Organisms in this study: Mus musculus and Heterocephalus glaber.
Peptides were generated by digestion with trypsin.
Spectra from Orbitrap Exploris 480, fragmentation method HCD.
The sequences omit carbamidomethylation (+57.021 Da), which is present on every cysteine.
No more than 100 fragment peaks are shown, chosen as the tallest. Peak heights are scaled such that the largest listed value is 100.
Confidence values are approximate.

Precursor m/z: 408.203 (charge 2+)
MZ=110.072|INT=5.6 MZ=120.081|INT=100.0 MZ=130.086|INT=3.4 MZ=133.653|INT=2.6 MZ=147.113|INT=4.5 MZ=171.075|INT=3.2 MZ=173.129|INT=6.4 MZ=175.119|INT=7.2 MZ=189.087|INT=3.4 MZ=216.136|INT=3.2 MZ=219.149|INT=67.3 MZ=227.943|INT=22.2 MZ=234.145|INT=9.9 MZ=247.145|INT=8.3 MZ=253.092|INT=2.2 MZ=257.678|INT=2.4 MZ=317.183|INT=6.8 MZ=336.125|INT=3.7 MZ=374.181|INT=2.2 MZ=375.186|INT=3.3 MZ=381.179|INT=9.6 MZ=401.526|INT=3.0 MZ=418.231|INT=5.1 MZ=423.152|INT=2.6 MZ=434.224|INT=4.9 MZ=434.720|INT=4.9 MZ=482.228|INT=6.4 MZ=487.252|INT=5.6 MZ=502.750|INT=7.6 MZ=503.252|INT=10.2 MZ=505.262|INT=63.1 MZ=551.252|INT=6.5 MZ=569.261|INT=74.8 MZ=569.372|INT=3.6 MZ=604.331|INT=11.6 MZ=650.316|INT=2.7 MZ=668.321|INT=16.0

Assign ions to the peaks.
147.113 = y1 +K, 234.145 = y2 +S, 381.179 = y3 +M[Oxidation], 482.228 = y4 +T, 569.261 = y5 +S, 247.145 = b2 +FV, 130.086 = y1-NH3, 216.136 = y2-H2O, 317.183 = y3-CH4SO, 418.231 = y4-CH4SO, 505.262 = y5-CH4SO, 551.252 = y5-H2O, 604.331 = y6-CH4SO, 650.316 = y6-H2O, 219.149 = a2, 189.087 = internal-ST, 336.125 = internal-STM[Oxidation], 423.152 = internal-STM[Oxidation]S, 120.081 = imm F

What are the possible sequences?
1. FVSTM[Oxidation]SK, probability 99%

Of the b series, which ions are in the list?
b2.